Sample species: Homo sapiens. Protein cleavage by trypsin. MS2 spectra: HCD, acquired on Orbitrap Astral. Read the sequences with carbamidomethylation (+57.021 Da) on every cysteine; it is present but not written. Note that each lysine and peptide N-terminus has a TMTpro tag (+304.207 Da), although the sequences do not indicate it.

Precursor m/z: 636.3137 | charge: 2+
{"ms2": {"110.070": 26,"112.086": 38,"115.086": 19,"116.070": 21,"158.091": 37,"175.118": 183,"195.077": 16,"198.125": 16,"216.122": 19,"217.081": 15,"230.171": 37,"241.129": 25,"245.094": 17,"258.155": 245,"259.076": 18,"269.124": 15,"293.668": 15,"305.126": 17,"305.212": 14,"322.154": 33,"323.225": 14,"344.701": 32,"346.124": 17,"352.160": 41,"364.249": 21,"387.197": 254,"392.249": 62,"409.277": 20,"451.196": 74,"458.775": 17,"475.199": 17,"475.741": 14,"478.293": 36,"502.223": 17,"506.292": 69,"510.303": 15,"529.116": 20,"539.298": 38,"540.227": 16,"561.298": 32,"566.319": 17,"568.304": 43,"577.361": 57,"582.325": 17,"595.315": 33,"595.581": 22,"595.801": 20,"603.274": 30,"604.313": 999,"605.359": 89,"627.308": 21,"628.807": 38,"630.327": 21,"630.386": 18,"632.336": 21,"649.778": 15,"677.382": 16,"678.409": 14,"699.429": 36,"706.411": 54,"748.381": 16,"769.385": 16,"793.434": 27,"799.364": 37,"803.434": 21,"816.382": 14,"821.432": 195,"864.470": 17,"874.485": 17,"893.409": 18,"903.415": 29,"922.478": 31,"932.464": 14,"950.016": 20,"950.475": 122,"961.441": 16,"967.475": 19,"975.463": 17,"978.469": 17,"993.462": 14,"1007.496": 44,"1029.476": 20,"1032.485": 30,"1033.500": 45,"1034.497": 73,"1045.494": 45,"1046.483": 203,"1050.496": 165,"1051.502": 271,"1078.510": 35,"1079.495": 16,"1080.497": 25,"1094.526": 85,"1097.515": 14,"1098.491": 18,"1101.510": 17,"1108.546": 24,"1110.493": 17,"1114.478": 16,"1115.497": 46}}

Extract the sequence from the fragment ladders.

A neutral mass of 1270.613 Da follows from the precursor at m/z 636.3137 with charge 2+.

Starting from water plus a proton (19.018), the y series reads from the C-terminus:
y1 175.118: +156.100 = R
y2 322.154: +147.036 = M(+15.99)
y3 451.196: +129.042 = E
Between the last y ion and the whole peptide (MH+): 820.42 = an open gap

With a proton (1.007) as the starting point, the b ladder from the N-terminus reads:
b1 392.249: +391.242 = S with the terminal +304.21
b2 506.292: +114.043 = N
b3 605.359: +99.067 = V
b4 706.411: +101.052 = T
b5 821.432: +115.021 = D
b6 950.475: +129.043 = E
b7 1097.515: +147.040 = M(+15.99)
Difference between MH+ less water and the last b ion: 156.09 = R

So the match is SNVTDEM[Oxidation]R, and its mass works out to 1270.615 Da.

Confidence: 99%
Identified fragments: [(604.313, "p-CH4SO²⁺"), (387.197, "y3-CH4SO"), (258.155, "y2-CH4SO"), (821.432, "b5"), (175.118, "y1"), (950.475, "b6"), (605.359, "b3"), (451.196, "y3"), (506.292, "b2"), (392.249, "b1"), (577.361, "a3"), (706.411, "b4"), (112.086, "Imm-R-NH3"), (158.091, "y1-NH3"), (478.293, "a2"), (322.154, "y2"), (922.478, "a6"), (603.274, "y5-CH4SO"), (793.434, "a5"), (1080.497, "b7-NH3"), (803.434, "b5-H2O"), (627.308, "p-H2O²⁺"), (364.249, "a1"), (502.223, "y4-CH4SO"), (346.124, "internal TDE"), (305.126, "y2-NH3"), (1079.495, "b7-H2O"), (678.409, "a4"), (305.212, "intact tag"), (816.382, "y7-CH4SO"), (932.464, "b6-H2O"), (1097.515, "b7")]